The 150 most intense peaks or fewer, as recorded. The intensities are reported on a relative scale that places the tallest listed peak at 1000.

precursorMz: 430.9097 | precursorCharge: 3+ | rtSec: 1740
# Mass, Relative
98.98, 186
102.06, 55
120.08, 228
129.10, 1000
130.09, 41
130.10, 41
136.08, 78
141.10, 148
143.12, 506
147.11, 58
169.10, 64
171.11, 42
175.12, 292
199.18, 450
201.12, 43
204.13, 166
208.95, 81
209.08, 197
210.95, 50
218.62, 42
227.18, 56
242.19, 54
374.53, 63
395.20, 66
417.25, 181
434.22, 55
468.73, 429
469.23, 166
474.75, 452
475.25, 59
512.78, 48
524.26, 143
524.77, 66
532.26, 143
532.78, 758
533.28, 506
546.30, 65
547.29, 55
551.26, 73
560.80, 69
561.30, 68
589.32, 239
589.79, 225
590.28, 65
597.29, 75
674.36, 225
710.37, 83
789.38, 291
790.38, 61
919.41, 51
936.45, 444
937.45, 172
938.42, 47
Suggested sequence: ILKFDQEKNR
Chance of being right: 99%
PTMs: none; Mass error: -1.5 ppm; Bond coverage: 8 of 9; Measured neutral mass: 1289.707 Da
Fragment ions: 175.12 (y1 +R); 417.25 (y3 +KN); 546.30 (y4 +E); 674.36 (y5 +Q); 789.38 (y6 +D); 395.20 (y6(2+)); 936.45 (y7 +F); 468.73 (y7(2+)); 532.78 (y8(2+) +K); 589.32 (y9(2+) +L); 227.18 (b2 +IL); 524.26 (y8-NH3(2+)); 199.18 (a2); 242.19 (int(LK)); 102.06 (imm(E)); 120.08 (imm(F)); 469.23 (y7(2+) iso1); 524.77 (y8-NH3(2+) iso1); 533.28 (y8(2+) iso1); 790.38 (y6 iso1); 937.45 (y7 iso1)

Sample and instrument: The sample was obtained from Burkholderia sp. H5.7(2011). The proteins underwent trypsin digestion. The spectra were recorded on Q Exactive.